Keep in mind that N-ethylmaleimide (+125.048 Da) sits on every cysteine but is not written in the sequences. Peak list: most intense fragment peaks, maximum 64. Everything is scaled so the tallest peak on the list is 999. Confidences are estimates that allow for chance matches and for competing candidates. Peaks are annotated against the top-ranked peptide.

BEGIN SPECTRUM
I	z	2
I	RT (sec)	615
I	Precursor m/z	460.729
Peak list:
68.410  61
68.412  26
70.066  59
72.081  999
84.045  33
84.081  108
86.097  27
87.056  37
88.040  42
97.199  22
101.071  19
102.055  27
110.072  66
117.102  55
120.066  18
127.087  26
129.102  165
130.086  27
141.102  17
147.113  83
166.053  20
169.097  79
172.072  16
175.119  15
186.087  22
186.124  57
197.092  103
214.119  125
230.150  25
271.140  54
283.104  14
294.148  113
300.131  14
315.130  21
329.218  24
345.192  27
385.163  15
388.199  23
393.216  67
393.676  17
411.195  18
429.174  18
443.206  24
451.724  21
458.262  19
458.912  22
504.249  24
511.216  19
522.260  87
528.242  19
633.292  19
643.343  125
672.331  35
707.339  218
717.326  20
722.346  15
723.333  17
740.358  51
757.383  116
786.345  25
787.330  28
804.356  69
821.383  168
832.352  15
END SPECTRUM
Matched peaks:
147.113  y1
294.148  y2
393.216  y3
522.260  y4
707.339  y6
821.383  y7
411.195  y7(2+)
214.119  b2
271.140  b3
528.242  b5
129.102  y1-H2O
130.086  y1-NH3
230.150  y2-CH4SO
329.218  y3-CH4SO
458.262  y4-CH4SO
504.249  y4-H2O
633.292  y5-NH3
643.343  y6-CH4SO
757.383  y7-CH4SO
804.356  y7-NH3
197.092  b2-NH3
511.216  b5-NH3
186.124  a2
451.724  p-H2O(2+)
172.072  NG internal
186.087  GQ internal
300.131  NGQ internal
315.130  GQE internal
429.174  NGQE internal
72.081  Imm-V
84.045  Imm-E-H2O
84.081  Imm-K-NH3
87.056  Imm-N
101.071  Imm-Q
102.055  Imm-E
Suggested sequence: VNGQEVM(ox)K
Match confidence: 0.99
Runners-up: -
Modified residues: oxidation on M7 | Elemental formula: C37H65N11O14S | Bond coverage: 7 of 7 | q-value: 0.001 | Precursor neutral mass: 919.443 Da | Termini: one end was not made by the enzyme | Order not fixed by the main ion series: none

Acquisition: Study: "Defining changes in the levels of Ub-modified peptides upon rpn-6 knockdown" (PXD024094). The material is from Caenorhabditis elegans. Recorded for this sample: material: whole worms; genotype: wild type; time: day 5 of adulthood; extract: diGly (K-ε-GG) peptide enrichment; treatment: vector RNAi (control). Enzyme: trypsin. The instrument was Q Exactive HF, and the fragmentation method was HCD.